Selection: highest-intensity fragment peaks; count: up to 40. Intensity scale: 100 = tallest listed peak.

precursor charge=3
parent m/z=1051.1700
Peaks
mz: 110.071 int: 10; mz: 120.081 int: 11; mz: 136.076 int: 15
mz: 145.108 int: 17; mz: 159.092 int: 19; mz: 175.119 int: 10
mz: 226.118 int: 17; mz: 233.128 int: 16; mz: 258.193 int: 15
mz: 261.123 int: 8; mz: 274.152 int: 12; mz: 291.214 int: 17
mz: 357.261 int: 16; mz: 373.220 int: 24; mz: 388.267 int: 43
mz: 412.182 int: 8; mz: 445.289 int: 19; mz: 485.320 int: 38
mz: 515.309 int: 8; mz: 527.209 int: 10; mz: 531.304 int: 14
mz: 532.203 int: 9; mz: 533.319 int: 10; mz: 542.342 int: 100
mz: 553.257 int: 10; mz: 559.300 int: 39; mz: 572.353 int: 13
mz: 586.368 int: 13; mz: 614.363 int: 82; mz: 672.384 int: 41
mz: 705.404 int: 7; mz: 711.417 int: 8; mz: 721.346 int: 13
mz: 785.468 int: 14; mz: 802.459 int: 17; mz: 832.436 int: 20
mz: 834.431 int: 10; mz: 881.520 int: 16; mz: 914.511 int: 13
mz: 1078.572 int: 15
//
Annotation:
| m/z | ion |
|---|---|
| 120.081 | imm(F) |
| 136.076 | imm(Y) |
| 145.108 | cleaved tag |
| 159.092 | imm(W) |
| 226.118 | internal PQ |
| 233.128 | internal PY-CO |
| 261.123 | internal PY |
| 274.152 | b1 |
| 291.214 | y1 |
| 373.220 | b2 |
| 388.267 | y2 |
| 412.182 | internal PQAD |
| 445.289 | y3 |
| 527.209 | internal PQADD |
| 531.304 | a3 |
| 542.342 | y4 |
| 559.300 | b3 |
| 672.384 | b4 |
| 705.404 | y5 |
| 785.468 | b5 |
| 802.459 | y6 |
| 914.511 | b6 |
Assignment: [iTRAQ4plex]-EVWLLETPQADDFWC[Carbamidomethyl]EGEPYPGPK[iTRAQ4plex]
Match confidence: 99%
Theoretical neutral mass: 3150.4888 Da; Precursor mass error: -0.2 ppm; Backbone bonds with an ion: 12 of 23; Taxon: Mus musculus; Order not shown by the fragments: T7-E18

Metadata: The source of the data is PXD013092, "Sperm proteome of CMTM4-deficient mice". The specimen is from Mus musculus. Conditions of this sample: material: sperm; itraq mix: Cmtm4 knockout and wild type. Proteins were digested with trypsin. Analysis was carried out on Q Exactive.